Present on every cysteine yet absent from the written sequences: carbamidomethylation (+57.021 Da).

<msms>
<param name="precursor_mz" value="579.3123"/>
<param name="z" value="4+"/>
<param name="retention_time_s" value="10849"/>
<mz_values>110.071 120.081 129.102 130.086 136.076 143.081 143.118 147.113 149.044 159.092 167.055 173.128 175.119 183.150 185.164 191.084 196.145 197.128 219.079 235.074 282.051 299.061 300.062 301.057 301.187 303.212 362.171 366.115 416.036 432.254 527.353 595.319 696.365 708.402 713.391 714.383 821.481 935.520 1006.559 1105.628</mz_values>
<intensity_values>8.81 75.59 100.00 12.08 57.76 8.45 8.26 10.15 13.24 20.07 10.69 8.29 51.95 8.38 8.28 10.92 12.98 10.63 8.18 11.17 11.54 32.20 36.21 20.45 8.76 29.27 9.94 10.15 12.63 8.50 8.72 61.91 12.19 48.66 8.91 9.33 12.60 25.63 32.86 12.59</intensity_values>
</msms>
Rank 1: QIKPYTLM(ox)SMVANLLYEKR
Assignment confidence: 0.60
Competing matches: QIKPYTLMSM(ox)VANLLYEKR, probability 0.40
The fragments leave the site open.
Explained peaks for the leading candidate:
595.319 → y4
136.076 → imm Y
175.119 → y1
708.402 → y5
1006.559 → y8
303.212 → y2
935.520 → y7
821.481 → y6
1105.628 → y9
235.074 → int(M(ox)S)
191.084 → int(SM-CO)
366.115 → int(M(ox)SM)
362.171 → int(PYT)
714.383 → b6-NH3
713.391 → b6-H2O
432.254 → y3
219.079 → int(SM)

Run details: Species sampled: Homo sapiens. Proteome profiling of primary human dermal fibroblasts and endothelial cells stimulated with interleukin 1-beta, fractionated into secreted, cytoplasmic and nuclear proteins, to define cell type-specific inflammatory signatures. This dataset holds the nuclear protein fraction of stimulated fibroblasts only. Interleukin 1-beta stimulated fibroblasts fractionated into nuclear proteins; bottom-up digestion, data-dependent LC-MS/MS on a Q Exactive Orbitrap, MaxQuant label-free quantification. Sample details: material: fibroblast cells; treatment: interleukin 1-beta; extract: nuclear protein fraction; method: data-dependent LC-MS/MS, Q Exactive, label-free. The digest was prepared with trypsin. The fragmentation method was HCD.